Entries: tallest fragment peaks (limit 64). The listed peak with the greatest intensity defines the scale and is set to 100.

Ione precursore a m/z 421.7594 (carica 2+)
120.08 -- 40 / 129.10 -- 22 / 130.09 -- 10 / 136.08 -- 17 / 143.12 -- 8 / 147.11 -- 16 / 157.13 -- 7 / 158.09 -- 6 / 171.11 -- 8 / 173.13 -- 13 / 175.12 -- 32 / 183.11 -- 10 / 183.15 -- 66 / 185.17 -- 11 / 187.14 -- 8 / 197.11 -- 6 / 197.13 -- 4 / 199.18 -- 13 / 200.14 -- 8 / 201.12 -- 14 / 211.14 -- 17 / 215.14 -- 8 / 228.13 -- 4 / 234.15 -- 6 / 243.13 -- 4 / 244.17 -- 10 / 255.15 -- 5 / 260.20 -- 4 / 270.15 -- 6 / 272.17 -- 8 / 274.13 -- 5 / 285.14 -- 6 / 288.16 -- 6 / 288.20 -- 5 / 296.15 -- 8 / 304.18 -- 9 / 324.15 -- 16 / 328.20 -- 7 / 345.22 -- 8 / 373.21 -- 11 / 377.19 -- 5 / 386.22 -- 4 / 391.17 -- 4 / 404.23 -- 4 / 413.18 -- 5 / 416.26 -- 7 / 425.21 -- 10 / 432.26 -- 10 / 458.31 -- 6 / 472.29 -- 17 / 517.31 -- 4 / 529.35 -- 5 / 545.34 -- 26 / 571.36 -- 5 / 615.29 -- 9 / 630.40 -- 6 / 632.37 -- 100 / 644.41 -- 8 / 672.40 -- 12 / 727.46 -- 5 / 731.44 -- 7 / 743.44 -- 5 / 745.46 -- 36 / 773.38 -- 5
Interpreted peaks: 175.12 -> y1 +R, 345.22 -> y3 +LG, 458.31 -> y4 +I, 545.34 -> y5 +S, 632.37 -> y6 +S, 745.46 -> y7 +L, 211.14 -> b2 +PL, 158.09 -> y1-NH3, 328.20 -> y3-NH3, 183.15 -> a2, 270.15 -> int. LSS-H2O, 288.16 -> int. LSS
Match: PLSSILGR
Probability correct: 0.80
Next best: PLSERLK, 0.20
The evidence is split between these peptides.
Neutral mass: 841.504 Da

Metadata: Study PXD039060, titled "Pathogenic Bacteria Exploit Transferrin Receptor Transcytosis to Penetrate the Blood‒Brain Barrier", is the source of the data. Taxon: Homo sapiens. Protease for the digest: trypsin. MS/MS on Q Exactive HF, fragmentation by HCD.